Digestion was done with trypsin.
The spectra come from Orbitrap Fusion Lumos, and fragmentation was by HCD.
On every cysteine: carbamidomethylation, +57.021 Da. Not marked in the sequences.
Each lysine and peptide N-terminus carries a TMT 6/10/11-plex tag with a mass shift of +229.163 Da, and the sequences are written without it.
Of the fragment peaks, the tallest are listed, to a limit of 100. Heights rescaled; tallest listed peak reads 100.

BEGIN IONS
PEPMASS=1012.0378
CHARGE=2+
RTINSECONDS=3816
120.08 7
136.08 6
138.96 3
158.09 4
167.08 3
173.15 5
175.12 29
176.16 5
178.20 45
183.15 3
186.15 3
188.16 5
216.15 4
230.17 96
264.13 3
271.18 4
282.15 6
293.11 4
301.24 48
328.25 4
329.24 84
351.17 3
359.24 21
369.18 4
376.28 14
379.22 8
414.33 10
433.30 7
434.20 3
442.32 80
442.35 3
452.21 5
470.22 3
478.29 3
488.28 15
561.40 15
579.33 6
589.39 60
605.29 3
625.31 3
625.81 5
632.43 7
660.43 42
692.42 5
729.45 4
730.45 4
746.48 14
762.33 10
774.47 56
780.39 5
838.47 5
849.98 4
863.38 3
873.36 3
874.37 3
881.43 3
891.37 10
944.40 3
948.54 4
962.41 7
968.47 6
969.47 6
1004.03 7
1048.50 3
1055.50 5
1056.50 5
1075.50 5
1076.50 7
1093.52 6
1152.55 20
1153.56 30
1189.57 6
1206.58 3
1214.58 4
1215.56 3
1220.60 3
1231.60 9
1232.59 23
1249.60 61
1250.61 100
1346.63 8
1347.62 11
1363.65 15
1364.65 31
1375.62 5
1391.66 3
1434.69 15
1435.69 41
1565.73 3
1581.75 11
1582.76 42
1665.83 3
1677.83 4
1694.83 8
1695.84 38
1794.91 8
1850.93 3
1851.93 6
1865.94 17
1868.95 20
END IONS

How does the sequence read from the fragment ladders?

The precursor at m/z 1012.0378, charge 2+, has a neutral mass of 2022.061 Da.

From the C-terminus, the y series, with water plus one proton (19.018) as its origin:
y1 175.12: +156.10 = R
y3 359.24: +184.12 = a gap that fits A + L/I (order open)
y4 488.28: +129.04 = E
y6 780.39: +292.11 = a gap that fits E + Y (order open)
y7 881.43: +101.04 = T
y8 968.47: +87.04 = S
y9 1055.50: +87.03 = S
y10 1152.55: +97.05 = P
y11 1249.60: +97.05 = P
y12 1363.65: +114.05 = N
y13 1434.69: +71.04 = A
y14 1581.75: +147.06 = F
y15 1694.83: +113.08 = L/I
Between the last y ion and the whole peptide (MH+): 328.24 = V with the terminal +229.16

With a proton (1.007) as the starting point, the b ladder from the N-terminus reads:
b1 329.24: +328.23 = V with the terminal +229.16
b2 442.32: +113.08 = L/I
b3 589.39: +147.07 = F
b4 660.43: +71.04 = A
b5 774.47: +114.04 = N

The steps fix VLFANPPSST[gap 292.11]E[gap 184.12]R, where a mass stands for residues that they leave open. L stands for leucine or isoleucine, which have the same mass.

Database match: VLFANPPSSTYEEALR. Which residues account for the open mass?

- YE: calculated 292.106, observed 292.11
- AL: calculated 184.121, observed 184.12
Whole peptide: calculated 2022.062 Da, measured 2022.061.

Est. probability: 99%
Marked peaks: 175.12 is y1, 359.24 is y3, 488.28 is y4, 780.39 is y6, 881.43 is y7, 968.47 is y8, 1055.50 is y9, 1152.55 is y10, 1249.60 is y11, 625.31 is y11 2+, 1363.65 is y12, 1434.69 is y13, 1581.75 is y14, 1694.83 is y15, 329.24 is b1, 442.32 is b2, 589.39 is b3, 660.43 is b4, 774.47 is b5, 158.09 is y1-NH3, 271.18 is y2-NH3, 1231.60 is y11-H2O, 1232.59 is y11-NH3, 1346.63 is y12-NH3, 301.24 is a1, 414.33 is a2, 561.40 is a3, 632.43 is a4, 746.48 is a5, 264.13 is int. PPS-H2O, 282.15 is int. PPS, 293.11 is int. YE, 369.18 is int. PPSS, 470.22 is int. PPSST, 120.08 is imm(F), 136.08 is imm(Y), 230.17 is tag ion, 969.47 is y8 iso1, 1056.50 is y9 iso1, 1347.62 is y12-NH3 iso1